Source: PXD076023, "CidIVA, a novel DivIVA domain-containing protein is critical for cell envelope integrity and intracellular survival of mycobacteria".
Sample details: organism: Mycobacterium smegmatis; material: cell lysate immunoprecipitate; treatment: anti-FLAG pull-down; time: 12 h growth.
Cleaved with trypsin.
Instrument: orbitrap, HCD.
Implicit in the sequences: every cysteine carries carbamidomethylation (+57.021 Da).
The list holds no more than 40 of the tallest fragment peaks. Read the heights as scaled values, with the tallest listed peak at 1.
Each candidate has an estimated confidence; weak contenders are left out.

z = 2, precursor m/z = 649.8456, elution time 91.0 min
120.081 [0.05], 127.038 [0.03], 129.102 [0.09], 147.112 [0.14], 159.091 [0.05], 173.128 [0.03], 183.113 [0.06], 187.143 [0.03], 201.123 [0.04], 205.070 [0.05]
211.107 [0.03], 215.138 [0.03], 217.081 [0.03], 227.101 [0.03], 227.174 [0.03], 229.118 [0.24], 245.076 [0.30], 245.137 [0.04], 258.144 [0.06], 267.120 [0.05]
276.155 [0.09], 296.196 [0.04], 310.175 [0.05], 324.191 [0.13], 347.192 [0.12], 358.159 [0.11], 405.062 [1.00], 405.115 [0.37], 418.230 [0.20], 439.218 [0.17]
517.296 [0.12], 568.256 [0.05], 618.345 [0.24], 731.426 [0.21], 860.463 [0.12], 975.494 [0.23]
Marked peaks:
ion	m/z
y1	147.11
y2	276.16
y3	347.19
y4	418.23
y5	517.30
y6	618.35
y7	731.43
y8	860.46
y9	975.49
b2	211.11
b3	324.19
b4	439.22
b5	568.26
y1-H2O	129.10
y2-H2O	258.14
a2	183.11
a3	296.20
int TV-CO	173.13
int LT-CO	187.14
int TV	201.12
int LT	215.14
int DE-CO	217.08
int ID	229.12
int DE	245.08
int IDE	358.16
Best match: (-17.03)-QVIDELTVAAEK
Conf.: 99%
Calculated mass: 1297.6765 Da | Precursor mass error: +0.1 ppm | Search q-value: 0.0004 | Order not fixed by the main ion series: Q1-V2